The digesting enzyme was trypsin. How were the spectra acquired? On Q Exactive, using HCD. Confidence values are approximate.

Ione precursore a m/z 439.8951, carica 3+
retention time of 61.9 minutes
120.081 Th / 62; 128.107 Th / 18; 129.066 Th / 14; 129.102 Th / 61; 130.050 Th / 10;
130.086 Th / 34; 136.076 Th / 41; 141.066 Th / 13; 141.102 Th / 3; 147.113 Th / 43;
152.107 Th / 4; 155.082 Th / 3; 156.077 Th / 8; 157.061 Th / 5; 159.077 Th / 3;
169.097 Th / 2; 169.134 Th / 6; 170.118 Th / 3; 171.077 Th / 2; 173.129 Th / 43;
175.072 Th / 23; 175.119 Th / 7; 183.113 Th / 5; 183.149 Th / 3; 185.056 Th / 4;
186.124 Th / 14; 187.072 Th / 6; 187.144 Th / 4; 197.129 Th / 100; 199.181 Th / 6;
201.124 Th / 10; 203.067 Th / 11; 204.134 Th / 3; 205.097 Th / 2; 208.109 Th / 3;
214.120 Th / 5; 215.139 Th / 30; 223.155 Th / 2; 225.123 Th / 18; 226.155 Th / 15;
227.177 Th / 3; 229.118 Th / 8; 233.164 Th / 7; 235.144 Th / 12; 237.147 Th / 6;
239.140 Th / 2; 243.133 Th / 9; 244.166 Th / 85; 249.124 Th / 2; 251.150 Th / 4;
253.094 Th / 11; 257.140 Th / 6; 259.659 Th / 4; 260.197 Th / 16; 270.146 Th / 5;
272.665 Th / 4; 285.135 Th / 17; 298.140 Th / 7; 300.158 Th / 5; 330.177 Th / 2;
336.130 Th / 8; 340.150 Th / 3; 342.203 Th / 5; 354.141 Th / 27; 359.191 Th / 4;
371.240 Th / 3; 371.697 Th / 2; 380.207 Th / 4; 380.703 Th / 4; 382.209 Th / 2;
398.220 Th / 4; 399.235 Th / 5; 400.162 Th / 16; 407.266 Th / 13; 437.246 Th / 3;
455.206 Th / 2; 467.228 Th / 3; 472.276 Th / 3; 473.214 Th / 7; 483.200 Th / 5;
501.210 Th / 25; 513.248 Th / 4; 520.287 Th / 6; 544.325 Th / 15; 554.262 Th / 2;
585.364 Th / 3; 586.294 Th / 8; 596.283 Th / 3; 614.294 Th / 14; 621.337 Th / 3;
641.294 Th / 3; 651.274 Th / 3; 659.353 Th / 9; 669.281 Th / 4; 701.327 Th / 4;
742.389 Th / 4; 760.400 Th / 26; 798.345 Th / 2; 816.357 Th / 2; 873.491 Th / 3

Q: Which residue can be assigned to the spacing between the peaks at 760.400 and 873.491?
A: Between the peaks lies a gap of 113.091, matching leucine or isoleucine (L/I), for which the residue mass is 113.084.

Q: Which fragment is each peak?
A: 120.081 = imm. F, 129.102 = y1-18, 130.086 = y1-17, 147.113 = y1, 204.134 = y3^2+, 215.139 = a2, 225.123 = b2-18, 243.133 = b2, 260.197 = y2, 272.665 = y4^2+, 330.177 = y5^2+, 336.130 = int(TDH-18), 340.150 = b3-18, 354.141 = int(TDH), 371.697 = y6-18^2+, 380.703 = y6^2+, 398.220 = int(HFI), 400.162 = int(DHF), 407.266 = y3, 437.246 = y7^2+, 467.228 = int(LTDH), 501.210 = int(TDHF), 513.248 = int(DHFI), 544.325 = y4, 659.353 = y5, 742.389 = y6-18, 760.400 = y6, 873.491 = y7

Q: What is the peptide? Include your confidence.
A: ELDSLTDHFIK (confidence 99%)

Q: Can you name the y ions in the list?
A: y1, y2, y3, y4, y5, y6 and y7.

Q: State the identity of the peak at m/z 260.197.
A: At m/z 260.197 the ion is y2, which denotes the last 2 residues (IK), charge 1+.